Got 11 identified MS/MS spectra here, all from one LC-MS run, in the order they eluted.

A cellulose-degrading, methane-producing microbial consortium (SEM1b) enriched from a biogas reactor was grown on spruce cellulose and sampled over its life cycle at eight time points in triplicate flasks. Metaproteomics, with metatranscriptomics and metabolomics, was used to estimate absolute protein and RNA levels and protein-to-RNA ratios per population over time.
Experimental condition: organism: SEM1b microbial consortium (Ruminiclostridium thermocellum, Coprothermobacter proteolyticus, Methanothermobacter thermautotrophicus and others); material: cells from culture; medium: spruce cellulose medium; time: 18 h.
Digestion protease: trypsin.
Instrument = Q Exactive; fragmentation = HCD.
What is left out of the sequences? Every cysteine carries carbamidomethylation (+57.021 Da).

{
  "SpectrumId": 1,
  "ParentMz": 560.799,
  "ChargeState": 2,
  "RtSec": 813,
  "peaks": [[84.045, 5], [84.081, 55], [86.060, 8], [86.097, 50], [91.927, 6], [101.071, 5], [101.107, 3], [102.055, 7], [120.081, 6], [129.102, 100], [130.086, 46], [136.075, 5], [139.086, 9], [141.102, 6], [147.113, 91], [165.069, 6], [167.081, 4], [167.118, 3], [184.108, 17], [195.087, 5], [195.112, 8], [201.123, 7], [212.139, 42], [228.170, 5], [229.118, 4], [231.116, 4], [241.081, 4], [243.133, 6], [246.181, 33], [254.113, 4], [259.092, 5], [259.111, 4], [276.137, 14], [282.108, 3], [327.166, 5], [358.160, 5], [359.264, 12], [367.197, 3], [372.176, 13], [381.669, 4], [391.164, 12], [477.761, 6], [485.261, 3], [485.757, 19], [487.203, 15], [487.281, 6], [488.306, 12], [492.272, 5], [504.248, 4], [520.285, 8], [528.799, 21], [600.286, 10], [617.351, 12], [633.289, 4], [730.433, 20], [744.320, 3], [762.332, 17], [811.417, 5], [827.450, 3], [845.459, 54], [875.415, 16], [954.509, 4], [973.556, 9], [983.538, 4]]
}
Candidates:
- M(+15.99)KDLEELVK - confident
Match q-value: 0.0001
Fragment ions:
m/z 84.045: Imm-E-H2O
m/z 84.081: Imm-K-NH3
m/z 86.097: Imm-L/I
m/z 101.107: Imm-K
m/z 102.055: Imm-E
m/z 129.102: y1-H2O
m/z 130.086: y1-NH3
m/z 147.113: y1
m/z 201.123: internal DL-CO
m/z 212.139: b2-CH4SO
m/z 228.170: y2-H2O
m/z 229.118: internal DL
m/z 241.081: internal EE-H2O
m/z 243.133: internal LE
m/z 246.181: y2
m/z 259.092: internal EE
m/z 259.111: b2-NH3
m/z 276.137: b2
m/z 327.166: b3-CH4SO
m/z 358.160: internal DLE
m/z 359.264: y3
m/z 372.176: internal LEE
m/z 381.669: b6++
m/z 391.164: b3
m/z 485.261: internal LEEL
m/z 487.203: internal DLEE
m/z 487.281: y8++
m/z 488.306: y4
m/z 504.248: b4
m/z 528.799: prec-CH4SO++
m/z 617.351: y5
m/z 633.289: b5
m/z 730.433: y6
m/z 744.320: b6-H2O
m/z 762.332: b6
m/z 811.417: b7-CH4SO
m/z 827.450: y7-H2O
m/z 845.459: y7
m/z 875.415: b7
m/z 973.556: y8

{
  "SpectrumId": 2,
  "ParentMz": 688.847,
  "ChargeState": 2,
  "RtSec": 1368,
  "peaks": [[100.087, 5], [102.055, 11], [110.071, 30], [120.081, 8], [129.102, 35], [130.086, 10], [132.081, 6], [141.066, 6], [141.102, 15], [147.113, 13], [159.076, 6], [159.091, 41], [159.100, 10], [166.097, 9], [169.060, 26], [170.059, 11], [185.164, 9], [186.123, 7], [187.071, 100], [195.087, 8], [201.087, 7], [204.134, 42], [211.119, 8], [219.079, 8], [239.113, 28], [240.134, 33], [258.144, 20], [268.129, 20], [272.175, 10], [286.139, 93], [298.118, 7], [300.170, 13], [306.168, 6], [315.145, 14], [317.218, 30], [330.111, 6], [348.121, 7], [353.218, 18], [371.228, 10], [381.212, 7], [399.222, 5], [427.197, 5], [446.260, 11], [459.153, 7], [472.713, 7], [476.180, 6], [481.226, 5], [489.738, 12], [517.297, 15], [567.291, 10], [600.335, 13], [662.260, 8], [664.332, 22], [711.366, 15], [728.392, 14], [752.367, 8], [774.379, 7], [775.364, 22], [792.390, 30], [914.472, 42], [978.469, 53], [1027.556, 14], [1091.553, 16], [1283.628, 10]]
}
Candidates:
- EGVIWQM(+15.99)AELGK - confident
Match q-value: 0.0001
Fragment ions:
m/z 102.055: a1
m/z 129.102: y1-H2O
m/z 130.086: y1-NH3
m/z 147.113: y1
m/z 159.076: a2
m/z 159.091: Imm-W
m/z 169.060: b2-H2O
m/z 186.123: y2-H2O
m/z 187.071: b2
m/z 201.087: internal AE
m/z 204.134: y2
m/z 219.079: internal M(+15.99)A
m/z 258.144: a3
m/z 268.129: b3-H2O
m/z 272.175: internal IW-CO
m/z 286.139: b3
m/z 300.170: internal IW
m/z 315.145: internal WQ
m/z 317.218: y3
m/z 330.111: internal M(+15.99)AE-H2O
m/z 348.121: internal M(+15.99)AE
m/z 371.228: a4
m/z 381.212: b4-H2O
m/z 399.222: b4
m/z 446.260: y4
m/z 476.180: internal QM(+15.99)AE
m/z 481.226: y8-NH3++
m/z 489.738: y8++
m/z 517.297: y5
m/z 567.291: b5-H2O
m/z 600.335: y6-CH4SO
m/z 664.332: y6
m/z 728.392: y7-CH4SO
m/z 774.379: y7-H2O
m/z 775.364: y7-NH3
m/z 792.390: y7
m/z 914.472: y8-CH4SO
m/z 978.469: y8
m/z 1027.556: y9-CH4SO
m/z 1091.553: y9

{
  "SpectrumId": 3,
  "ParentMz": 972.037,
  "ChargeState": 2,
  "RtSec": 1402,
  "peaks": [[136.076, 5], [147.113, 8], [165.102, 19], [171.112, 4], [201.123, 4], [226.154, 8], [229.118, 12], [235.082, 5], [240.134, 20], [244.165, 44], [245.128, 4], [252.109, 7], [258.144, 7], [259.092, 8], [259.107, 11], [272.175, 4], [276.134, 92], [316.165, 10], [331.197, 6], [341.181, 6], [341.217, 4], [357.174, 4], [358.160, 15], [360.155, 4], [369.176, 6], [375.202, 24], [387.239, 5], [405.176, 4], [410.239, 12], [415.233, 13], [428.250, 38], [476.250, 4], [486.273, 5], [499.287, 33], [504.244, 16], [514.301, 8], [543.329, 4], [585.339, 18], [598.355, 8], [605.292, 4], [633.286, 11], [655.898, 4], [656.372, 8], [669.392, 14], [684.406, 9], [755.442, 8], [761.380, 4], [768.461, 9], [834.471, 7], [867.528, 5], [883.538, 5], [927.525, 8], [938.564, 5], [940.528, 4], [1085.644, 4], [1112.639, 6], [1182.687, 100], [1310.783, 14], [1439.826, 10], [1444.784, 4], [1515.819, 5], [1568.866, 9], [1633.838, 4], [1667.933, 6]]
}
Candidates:
- FQVEEKPFAVVAVAPSPK - confident
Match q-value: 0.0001
Fragment ions:
m/z 147.113: y1
m/z 171.112: internal AV
m/z 201.123: internal VE-CO
m/z 226.154: y2-H2O
m/z 229.118: internal VE
m/z 240.134: internal EK-H2O
m/z 244.165: y2
m/z 245.128: internal PF
m/z 258.144: internal EK
m/z 259.092: internal EE
m/z 259.107: b2-NH3
m/z 276.134: b2
m/z 316.165: internal PFA
m/z 331.197: y3
m/z 341.217: internal AVVA
m/z 357.174: internal QVE
m/z 358.160: internal VEE
m/z 375.202: b3
m/z 410.239: y4-H2O
m/z 415.233: internal PFAV
m/z 428.250: y4
m/z 476.250: a4
m/z 499.287: y5
m/z 504.244: b4
m/z 514.301: internal PFAVV
m/z 585.339: internal PFAVVA
m/z 598.355: y6
m/z 605.292: a5
m/z 633.286: b5
m/z 655.898: y13++
m/z 669.392: y7
m/z 761.380: b6
m/z 768.461: y8
m/z 834.471: y16++
m/z 867.528: y9
m/z 938.564: y10
m/z 1182.687: y12
m/z 1310.783: y13
m/z 1439.826: y14
m/z 1444.784: b13
m/z 1515.819: b14
m/z 1568.866: y15
m/z 1667.933: y16

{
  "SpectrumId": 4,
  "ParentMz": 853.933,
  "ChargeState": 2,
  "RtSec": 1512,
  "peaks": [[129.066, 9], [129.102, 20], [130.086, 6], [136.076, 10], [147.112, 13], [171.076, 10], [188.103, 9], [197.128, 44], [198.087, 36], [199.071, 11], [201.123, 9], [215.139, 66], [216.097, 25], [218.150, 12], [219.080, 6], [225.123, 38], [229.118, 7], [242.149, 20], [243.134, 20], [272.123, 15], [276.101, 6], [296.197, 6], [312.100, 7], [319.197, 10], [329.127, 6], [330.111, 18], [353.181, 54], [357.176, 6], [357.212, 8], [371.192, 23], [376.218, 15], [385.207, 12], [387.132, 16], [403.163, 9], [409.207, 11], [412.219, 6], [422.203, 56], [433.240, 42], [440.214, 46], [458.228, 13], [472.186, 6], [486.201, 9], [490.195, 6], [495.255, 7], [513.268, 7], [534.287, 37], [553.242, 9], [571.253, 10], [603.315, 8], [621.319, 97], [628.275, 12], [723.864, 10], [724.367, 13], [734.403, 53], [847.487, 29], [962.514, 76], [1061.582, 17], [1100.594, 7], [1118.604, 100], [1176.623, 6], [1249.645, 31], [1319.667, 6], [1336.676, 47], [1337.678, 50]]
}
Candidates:
- ELQSMGVDIISTGGTAK - confident
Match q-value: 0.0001
Fragment ions:
m/z 129.102: y1-H2O
m/z 130.086: y1-NH3
m/z 147.112: y1
m/z 188.103: internal QS-CO
m/z 198.087: internal QS-H2O
m/z 201.123: y2-NH3
m/z 215.139: a2
m/z 216.097: internal QS
m/z 218.150: y2
m/z 219.080: internal SM
m/z 225.123: b2-H2O
m/z 229.118: internal DI
m/z 242.149: internal LQ
m/z 243.134: b2
m/z 272.123: internal GVD
m/z 276.101: internal SMG
m/z 319.197: y3
m/z 353.181: b3-H2O
m/z 371.192: b3
m/z 376.218: y4
m/z 385.207: internal GVDI
m/z 403.163: internal MGVD
m/z 433.240: y5
m/z 440.214: b4-H2O
m/z 458.228: b4
m/z 534.287: y6
m/z 571.253: b5-H2O
m/z 621.319: y7
m/z 628.275: b6-H2O
m/z 723.864: y15-H2O++
m/z 724.367: y15-H2O++ 13C
m/z 734.403: y8
m/z 847.487: y9
m/z 962.514: y10
m/z 1061.582: y11
m/z 1100.594: y12-H2O
m/z 1118.604: y12
m/z 1249.645: y13
m/z 1336.676: y14
m/z 1337.678: y14 13C

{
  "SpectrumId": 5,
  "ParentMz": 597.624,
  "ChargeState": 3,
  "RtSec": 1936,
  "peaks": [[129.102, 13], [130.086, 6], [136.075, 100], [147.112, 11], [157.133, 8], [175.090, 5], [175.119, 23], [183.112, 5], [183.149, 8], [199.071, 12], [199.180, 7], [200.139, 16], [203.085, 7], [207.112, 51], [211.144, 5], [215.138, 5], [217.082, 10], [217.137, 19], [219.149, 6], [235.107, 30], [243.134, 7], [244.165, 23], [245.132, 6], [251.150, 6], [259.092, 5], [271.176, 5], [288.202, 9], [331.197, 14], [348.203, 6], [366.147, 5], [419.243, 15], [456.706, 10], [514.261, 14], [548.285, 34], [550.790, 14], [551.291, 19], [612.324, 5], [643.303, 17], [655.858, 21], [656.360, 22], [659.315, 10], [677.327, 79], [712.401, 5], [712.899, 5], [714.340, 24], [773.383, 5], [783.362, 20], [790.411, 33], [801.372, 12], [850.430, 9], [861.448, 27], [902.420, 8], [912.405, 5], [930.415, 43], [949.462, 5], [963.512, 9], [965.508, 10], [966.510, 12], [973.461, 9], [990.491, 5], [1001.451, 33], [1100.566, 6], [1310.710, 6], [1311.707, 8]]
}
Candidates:
- ERLDEASEAIEEMIR - confident
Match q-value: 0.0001
Fragment ions:
m/z 175.119: y1
m/z 199.071: internal SE-H2O
m/z 215.138: internal IE-CO
m/z 217.082: internal SE
m/z 217.137: internal MI-CO
m/z 243.134: internal IE
m/z 245.132: internal MI
m/z 259.092: internal EE
m/z 271.176: y2-NH3
m/z 288.202: y2
m/z 419.243: y3
m/z 456.706: b8-H2O++
m/z 514.261: b4
m/z 548.285: y4
m/z 643.303: b5
m/z 659.315: y5-H2O
m/z 677.327: y5
m/z 714.340: b6
m/z 773.383: y6-NH3
m/z 783.362: b7-H2O
m/z 790.411: y6
m/z 801.372: b7
m/z 861.448: y7
m/z 902.420: a8
m/z 912.405: b8-H2O
m/z 930.415: b8
m/z 973.461: y8-NH3
m/z 990.491: y8
m/z 1001.451: b9

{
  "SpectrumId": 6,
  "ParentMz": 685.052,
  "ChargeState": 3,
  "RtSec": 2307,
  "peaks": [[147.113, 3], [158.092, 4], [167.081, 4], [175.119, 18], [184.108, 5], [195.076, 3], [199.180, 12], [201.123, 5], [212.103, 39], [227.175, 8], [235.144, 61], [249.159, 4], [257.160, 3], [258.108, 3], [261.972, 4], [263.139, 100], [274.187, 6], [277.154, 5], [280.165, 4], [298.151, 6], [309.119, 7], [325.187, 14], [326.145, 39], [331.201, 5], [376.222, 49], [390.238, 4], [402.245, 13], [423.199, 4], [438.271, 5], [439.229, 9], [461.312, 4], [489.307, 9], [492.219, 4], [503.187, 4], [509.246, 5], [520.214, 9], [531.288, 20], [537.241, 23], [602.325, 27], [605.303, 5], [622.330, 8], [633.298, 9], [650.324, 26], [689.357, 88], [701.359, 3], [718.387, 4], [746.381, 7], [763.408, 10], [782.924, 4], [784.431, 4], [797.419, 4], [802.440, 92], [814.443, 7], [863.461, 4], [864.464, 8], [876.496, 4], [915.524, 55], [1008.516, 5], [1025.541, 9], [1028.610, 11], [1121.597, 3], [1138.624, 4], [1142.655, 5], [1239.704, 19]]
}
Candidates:
- VYILPNNPNIILSAEQVR - confident
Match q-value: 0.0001
Fragment ions:
m/z 158.092: y1-NH3
m/z 175.119: y1
m/z 184.108: internal PN-CO
m/z 199.180: internal IL-CO
m/z 201.123: internal LS
m/z 212.103: internal PN
m/z 227.175: internal IL
m/z 235.144: a2
m/z 249.159: internal YI-CO
m/z 257.160: y2-NH3
m/z 258.108: internal EQ
m/z 263.139: b2
m/z 274.187: y2
m/z 277.154: internal YI
m/z 325.187: internal LPN
m/z 326.145: internal PNN
m/z 376.222: b3
m/z 390.238: internal YIL
m/z 402.245: y3
m/z 423.199: internal PNNP
m/z 438.271: internal ILPN
m/z 439.229: internal LPNN
m/z 461.312: a4
m/z 489.307: b4
m/z 531.288: y4
m/z 537.241: internal PNNPN
m/z 602.325: y5
m/z 650.324: internal PNNPNI
m/z 689.357: y6
m/z 782.924: y14++
m/z 784.431: y7-H2O
m/z 797.419: b7-NH3
m/z 802.440: y7
m/z 814.443: b7
m/z 915.524: y8
m/z 1008.516: b9-NH3
m/z 1025.541: b9
m/z 1028.610: y9
m/z 1121.597: b10-NH3
m/z 1138.624: b10
m/z 1142.655: y10
m/z 1239.704: y11

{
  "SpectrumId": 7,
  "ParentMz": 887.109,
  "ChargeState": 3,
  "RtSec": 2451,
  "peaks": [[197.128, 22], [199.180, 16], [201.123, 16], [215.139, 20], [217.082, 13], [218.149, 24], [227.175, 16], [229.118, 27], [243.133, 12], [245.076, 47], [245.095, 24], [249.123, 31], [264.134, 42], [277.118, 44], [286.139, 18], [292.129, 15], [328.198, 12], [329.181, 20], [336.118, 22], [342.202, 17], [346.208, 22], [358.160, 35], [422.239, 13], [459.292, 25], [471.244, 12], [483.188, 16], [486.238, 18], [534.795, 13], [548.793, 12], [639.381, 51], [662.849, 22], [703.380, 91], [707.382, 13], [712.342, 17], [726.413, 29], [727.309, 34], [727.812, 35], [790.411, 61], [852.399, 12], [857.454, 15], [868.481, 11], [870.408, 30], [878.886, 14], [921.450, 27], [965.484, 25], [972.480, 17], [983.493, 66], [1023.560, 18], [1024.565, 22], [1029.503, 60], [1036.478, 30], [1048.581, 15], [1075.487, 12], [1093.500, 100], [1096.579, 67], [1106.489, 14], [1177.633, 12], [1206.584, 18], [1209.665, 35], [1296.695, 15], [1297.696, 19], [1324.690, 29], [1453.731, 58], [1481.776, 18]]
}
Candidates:
- FELANHGTILLDEIGDMSPM(+15.99)LQAK - confident
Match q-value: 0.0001
Fragment ions:
m/z 197.128: internal TI-H2O
m/z 199.180: internal IL-CO
m/z 201.123: y2-NH3
m/z 215.139: internal TI
m/z 217.082: internal DE-CO
m/z 218.149: y2
m/z 227.175: internal IL
m/z 229.118: internal LD
m/z 243.133: internal EL
m/z 245.076: internal DE
m/z 245.095: internal PM(+15.99)
m/z 249.123: a2
m/z 277.118: b2
m/z 286.139: internal IGD
m/z 328.198: y3-H2O
m/z 329.181: y3-NH3
m/z 342.202: internal LLD
m/z 346.208: y3
m/z 358.160: internal LDE
m/z 459.292: y4
m/z 471.244: internal LLDE
m/z 486.238: internal PM(+15.99)LQ
m/z 548.793: b10++
m/z 639.381: y6-CH4SO
m/z 662.849: b12++
m/z 703.380: y6
m/z 712.342: b6
m/z 726.413: y7-CH4SO
m/z 790.411: y7
m/z 852.399: b8-H2O
m/z 857.454: y8-CH4SO
m/z 870.408: b8
m/z 921.450: y8
m/z 965.484: b9-H2O
m/z 972.480: y9-CH4SO
m/z 983.493: b9
m/z 1029.503: y10-CH4SO
m/z 1036.478: y9
m/z 1075.487: y10-H2O
m/z 1093.500: y10
m/z 1096.579: b10
m/z 1206.584: y11
m/z 1209.665: b11
m/z 1296.695: a12
m/z 1297.696: a12 13C
m/z 1324.690: b12
m/z 1453.731: b13

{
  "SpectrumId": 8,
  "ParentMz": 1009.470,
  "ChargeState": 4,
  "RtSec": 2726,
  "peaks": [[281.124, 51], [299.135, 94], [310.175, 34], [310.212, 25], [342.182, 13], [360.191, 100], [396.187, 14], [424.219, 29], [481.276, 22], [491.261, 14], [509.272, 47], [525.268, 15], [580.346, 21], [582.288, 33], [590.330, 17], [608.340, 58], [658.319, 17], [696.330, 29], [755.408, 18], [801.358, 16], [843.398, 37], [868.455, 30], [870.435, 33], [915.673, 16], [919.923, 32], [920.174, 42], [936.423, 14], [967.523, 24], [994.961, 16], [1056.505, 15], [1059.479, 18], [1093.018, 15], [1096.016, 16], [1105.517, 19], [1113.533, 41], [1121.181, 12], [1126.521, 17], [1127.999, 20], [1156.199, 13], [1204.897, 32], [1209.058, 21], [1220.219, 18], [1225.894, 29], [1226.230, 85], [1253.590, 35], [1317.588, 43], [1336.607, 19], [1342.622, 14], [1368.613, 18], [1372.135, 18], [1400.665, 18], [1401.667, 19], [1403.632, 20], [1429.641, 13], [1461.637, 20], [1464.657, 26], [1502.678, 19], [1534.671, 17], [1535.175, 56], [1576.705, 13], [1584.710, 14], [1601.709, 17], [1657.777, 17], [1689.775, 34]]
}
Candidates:
- YPVPGGSPLVFNAGDFYHESWLHFGM(+15.99)GGGVFNGTNYK - confident
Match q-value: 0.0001
Fragment ions:
m/z 299.135: internal PGGS
m/z 310.175: y2
m/z 310.212: internal PLV
m/z 342.182: b3-H2O
m/z 360.191: b3
m/z 396.187: internal PGGSP
m/z 424.219: y3
m/z 509.272: internal PGGSPL
m/z 525.268: y4
m/z 582.288: y5
m/z 658.319: b7
m/z 696.330: y6
m/z 801.358: y15++
m/z 843.398: y7
m/z 868.455: b9
m/z 967.523: b10
m/z 1056.505: y10
m/z 1059.479: b20-NH3++
m/z 1113.533: y11
m/z 1126.521: y30+++
m/z 1225.894: y34+++
m/z 1226.230: y34+++ 13C
m/z 1253.590: y13-CH4SO
m/z 1317.588: y13
m/z 1400.665: y14-CH4SO
m/z 1401.667: y14-CH4SO 13C
m/z 1464.657: y14
m/z 1502.678: y27-CH4SO++
m/z 1534.671: y27++
m/z 1535.175: y27++ 13C
m/z 1601.709: y15

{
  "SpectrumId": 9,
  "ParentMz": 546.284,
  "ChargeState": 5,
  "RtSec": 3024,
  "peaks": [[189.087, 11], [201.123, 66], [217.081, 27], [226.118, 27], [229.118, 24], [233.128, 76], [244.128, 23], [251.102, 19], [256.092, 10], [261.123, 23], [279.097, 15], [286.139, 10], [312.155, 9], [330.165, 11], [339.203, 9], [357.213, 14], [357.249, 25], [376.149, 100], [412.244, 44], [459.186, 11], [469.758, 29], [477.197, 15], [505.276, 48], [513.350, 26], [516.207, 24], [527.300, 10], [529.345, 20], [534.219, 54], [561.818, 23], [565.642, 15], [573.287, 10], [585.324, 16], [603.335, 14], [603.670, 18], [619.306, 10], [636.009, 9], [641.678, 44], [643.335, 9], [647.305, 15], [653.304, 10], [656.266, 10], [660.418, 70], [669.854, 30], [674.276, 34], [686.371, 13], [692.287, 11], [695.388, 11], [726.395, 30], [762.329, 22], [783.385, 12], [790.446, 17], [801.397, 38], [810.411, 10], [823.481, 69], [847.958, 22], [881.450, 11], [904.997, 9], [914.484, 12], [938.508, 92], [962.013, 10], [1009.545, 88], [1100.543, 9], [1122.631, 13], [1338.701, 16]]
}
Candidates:
- GTPYDTGLDLDKLSEIADYFRPLK - confident
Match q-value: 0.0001
Fragment ions:
m/z 189.087: internal DT-CO
m/z 201.123: internal LS
m/z 217.081: internal DT
m/z 229.118: internal LD
m/z 233.128: internal PY-CO
m/z 244.128: internal DK
m/z 251.102: internal YD-CO
m/z 261.123: internal PY
m/z 279.097: internal YD
m/z 286.139: internal GLD
m/z 312.155: internal LSE-H2O
m/z 330.165: internal LSE
m/z 357.213: internal LDK
m/z 357.249: y3
m/z 376.149: internal PYD
m/z 412.244: y6++
m/z 469.758: y7++
m/z 477.197: internal TPYD
m/z 505.276: y8++
m/z 513.350: y4
m/z 516.207: b5-H2O
m/z 527.300: y13+++
m/z 534.219: b5
m/z 561.818: y9++
m/z 565.642: y14+++
m/z 603.335: y15+++
m/z 603.670: y15+++ 13C
m/z 641.678: y16+++
m/z 647.305: internal PYDTGL
m/z 660.418: y5
m/z 669.854: y11++
m/z 674.276: b7-H2O
m/z 692.287: b7
m/z 726.395: y12++
m/z 790.446: y13++
m/z 823.481: y6
m/z 847.958: y14++
m/z 938.508: y7
m/z 962.013: y16++
m/z 1009.545: y8
m/z 1122.631: y9
m/z 1338.701: y11

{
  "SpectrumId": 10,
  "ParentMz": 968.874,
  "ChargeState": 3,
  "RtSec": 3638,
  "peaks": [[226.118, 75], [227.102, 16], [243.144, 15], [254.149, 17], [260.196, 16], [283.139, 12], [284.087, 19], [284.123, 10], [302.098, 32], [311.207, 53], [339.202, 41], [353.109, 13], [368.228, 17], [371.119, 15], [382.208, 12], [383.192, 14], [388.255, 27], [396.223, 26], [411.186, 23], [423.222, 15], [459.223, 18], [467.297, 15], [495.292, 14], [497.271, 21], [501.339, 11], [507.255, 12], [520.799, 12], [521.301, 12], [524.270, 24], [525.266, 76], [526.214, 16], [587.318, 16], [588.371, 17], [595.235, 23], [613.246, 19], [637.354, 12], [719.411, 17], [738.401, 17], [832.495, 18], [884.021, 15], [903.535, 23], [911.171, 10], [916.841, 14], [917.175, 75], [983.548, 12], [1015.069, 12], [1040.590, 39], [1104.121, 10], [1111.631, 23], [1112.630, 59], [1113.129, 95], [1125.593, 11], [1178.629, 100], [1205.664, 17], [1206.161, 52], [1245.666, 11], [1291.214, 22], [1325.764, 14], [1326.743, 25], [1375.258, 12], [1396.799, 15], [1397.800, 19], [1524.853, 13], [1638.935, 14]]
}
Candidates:
- GVPAGLGEPVFDKLQATLAHALMSIGAIK - confident
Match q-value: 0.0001
Fragment ions:
m/z 226.118: internal PAG
m/z 254.149: b3
m/z 260.196: y2
m/z 284.123: internal GEP
m/z 339.202: internal PAGL
m/z 382.208: b5
m/z 383.192: internal GEPV
m/z 388.255: y4
m/z 396.223: internal PAGLG
m/z 459.223: internal PVFD
m/z 467.297: a6
m/z 495.292: b6
m/z 501.339: y5
m/z 520.799: y10++
m/z 521.301: y10++ 13C
m/z 525.266: internal PAGLGE
m/z 587.318: internal PVFDK
m/z 588.371: y6
m/z 719.411: y7
m/z 832.495: y8
m/z 903.535: y9
m/z 916.841: y27+++
m/z 1040.590: y10
m/z 1104.121: y21-NH3++
m/z 1111.631: y11
m/z 1112.630: y21++
m/z 1113.129: y21++ 13C
m/z 1205.664: y23++
m/z 1325.764: y13
m/z 1396.799: y14
m/z 1397.800: y14 13C
m/z 1524.853: y15

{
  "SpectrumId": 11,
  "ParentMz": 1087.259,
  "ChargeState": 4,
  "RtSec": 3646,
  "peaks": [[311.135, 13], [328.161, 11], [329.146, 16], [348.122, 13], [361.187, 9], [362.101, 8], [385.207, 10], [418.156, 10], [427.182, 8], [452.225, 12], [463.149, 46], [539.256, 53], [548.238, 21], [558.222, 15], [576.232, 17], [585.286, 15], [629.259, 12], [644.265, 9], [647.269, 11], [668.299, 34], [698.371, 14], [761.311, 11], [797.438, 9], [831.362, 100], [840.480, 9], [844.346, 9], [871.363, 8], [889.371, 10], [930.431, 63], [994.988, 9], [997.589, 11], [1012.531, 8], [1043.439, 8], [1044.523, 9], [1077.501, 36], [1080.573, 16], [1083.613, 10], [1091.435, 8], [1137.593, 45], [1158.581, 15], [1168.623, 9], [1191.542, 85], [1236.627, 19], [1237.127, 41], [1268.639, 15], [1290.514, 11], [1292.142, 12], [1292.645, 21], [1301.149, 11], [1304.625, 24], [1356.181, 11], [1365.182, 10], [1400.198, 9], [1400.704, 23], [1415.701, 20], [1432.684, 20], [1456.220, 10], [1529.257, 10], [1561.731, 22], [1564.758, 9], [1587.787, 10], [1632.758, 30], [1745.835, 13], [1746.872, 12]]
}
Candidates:
- TMDDIANGASDQAEQAQQGVEVVDKLAEQINFVYESYNR - confident
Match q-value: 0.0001
Fragment ions:
m/z 311.135: internal QAE-H2O
m/z 328.161: internal QAQ
m/z 329.146: internal QAE
m/z 348.122: b3
m/z 361.187: internal NFV
m/z 362.101: internal MDD
m/z 385.207: internal GVEV
m/z 452.225: y3
m/z 463.149: b4
m/z 539.256: y4
m/z 548.238: a5
m/z 558.222: b5-H2O
m/z 576.232: b5
m/z 629.259: b6-H2O
m/z 647.269: b6
m/z 668.299: y5
m/z 761.311: b7
m/z 831.362: y6
m/z 871.363: b9-H2O
m/z 889.371: b9
m/z 930.431: y7
m/z 994.988: y16++
m/z 1044.523: y17++
m/z 1077.501: y8
m/z 1091.435: b11
m/z 1158.581: y19++
m/z 1191.542: y9
m/z 1236.627: y21++
m/z 1237.127: y21++ 13C
m/z 1290.514: b13
m/z 1292.142: y22-NH3++
m/z 1292.645: y22-NH3++ 13C
m/z 1304.625: y10
m/z 1400.198: y24++
m/z 1400.704: y24++ 13C
m/z 1432.684: y11
m/z 1561.731: y12
m/z 1632.758: y13
m/z 1745.835: y14